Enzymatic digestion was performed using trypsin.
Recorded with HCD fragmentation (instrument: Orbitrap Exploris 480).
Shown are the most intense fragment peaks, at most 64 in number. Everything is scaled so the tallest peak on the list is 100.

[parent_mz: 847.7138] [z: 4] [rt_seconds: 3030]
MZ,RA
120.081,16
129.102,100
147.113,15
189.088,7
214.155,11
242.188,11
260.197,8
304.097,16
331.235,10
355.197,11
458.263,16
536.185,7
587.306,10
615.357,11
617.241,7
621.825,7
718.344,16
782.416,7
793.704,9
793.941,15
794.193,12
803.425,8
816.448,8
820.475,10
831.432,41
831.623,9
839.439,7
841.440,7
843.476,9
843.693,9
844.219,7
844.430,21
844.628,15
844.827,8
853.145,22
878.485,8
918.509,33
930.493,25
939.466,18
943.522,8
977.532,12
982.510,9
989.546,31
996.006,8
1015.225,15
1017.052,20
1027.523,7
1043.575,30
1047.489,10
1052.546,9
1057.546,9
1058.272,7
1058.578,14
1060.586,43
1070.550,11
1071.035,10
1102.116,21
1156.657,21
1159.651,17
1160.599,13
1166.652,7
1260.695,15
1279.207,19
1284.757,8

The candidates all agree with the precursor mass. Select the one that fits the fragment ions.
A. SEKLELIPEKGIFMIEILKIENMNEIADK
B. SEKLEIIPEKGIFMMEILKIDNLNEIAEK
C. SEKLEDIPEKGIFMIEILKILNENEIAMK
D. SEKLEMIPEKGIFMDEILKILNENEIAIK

D

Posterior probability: 99%
Peak labels: 120.08: imm. F | 129.10: y1-H2O | 147.11: y1 | 189.09: a2 | 242.19: y2-H2O | 260.20: y2 | 331.24: y3 | 355.20: internal-PEK | 458.26: b4 | 587.31: b5 | 621.83: b11 2+ | 718.34: b6 | 782.42: b20 3+ | 816.45: y7 | 820.48: y14 2+ | 831.43: b7 | 853.15: y22 3+ | 930.49: y8 | 939.47: b16 2+ | 943.52: y16 2+ | 977.53: y25 3+ | 996.01: b17 2+ | 1015.23: y26 3+ | 1017.05: y17 2+ | 1043.58: y9 | 1052.55: b18 2+ | 1102.12: y19 2+ | 1156.66: y10 | 1279.21: y22 2+ | 1284.76: y11
Probable co-eluting peptide: DMGMTVAAGMAIQVTAK (2+, m/z 847.92): 304.10: b3 | 536.19: b5 | 918.51: y9 | 989.55: y10 | 1060.59: y11 | 1159.65: y12 | 1260.70: y13